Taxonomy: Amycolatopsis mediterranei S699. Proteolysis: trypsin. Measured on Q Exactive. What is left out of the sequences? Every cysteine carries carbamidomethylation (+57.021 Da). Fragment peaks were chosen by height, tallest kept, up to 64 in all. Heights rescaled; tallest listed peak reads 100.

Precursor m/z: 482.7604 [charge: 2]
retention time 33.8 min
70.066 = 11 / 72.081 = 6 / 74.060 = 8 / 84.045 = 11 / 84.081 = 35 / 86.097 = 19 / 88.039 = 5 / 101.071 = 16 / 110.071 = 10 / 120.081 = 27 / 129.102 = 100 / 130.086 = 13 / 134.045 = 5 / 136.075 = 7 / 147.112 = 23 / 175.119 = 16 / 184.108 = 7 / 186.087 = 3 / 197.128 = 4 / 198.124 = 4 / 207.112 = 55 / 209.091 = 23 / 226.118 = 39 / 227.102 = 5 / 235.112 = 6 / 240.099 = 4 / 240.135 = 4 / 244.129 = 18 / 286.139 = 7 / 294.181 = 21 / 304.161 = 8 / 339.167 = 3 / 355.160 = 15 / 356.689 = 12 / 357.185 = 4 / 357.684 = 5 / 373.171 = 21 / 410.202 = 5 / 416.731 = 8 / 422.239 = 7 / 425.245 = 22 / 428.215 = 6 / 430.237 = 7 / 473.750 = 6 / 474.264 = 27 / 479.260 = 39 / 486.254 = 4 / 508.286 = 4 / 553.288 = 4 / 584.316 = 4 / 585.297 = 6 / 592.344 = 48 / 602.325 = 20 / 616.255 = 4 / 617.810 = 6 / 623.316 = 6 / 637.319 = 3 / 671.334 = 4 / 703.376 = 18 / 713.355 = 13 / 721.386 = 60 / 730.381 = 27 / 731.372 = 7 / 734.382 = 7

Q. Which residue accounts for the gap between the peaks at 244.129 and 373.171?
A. gap=129.042; residue=glutamate (E); residue mass=129.043

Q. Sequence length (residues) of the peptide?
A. It contains 9 residues.

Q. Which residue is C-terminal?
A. K = lysine.

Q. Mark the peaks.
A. 147.112 = y1 +K; 294.181 = y2 +F; 422.239 = y4 +GA; 479.260 = y5 +G; 240.135 = y5²⁺; 592.344 = y6 +I; 721.386 = y7 +E; 425.245 = y8²⁺ +K; 244.129 = b2 +DK; 373.171 = b3 +E; 486.254 = b4 +I; 671.334 = b7 +GGA; 129.102 = y1-H2O; 130.086 = y1-NH3; 703.376 = y7-H2O; 416.731 = y8-NH3²⁺; 226.118 = b2-H2O; 227.102 = b2-NH3; 355.160 = b3-H2O; 88.039 = a1; 473.750 = parent-H2O²⁺; 186.087 = internal GGA; 84.045 = E-H2O immonium; 84.081 = K-NH3 immonium; 86.097 = L/I immonium; 120.081 = F immonium

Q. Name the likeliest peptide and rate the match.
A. DKEIGGAFK [99%]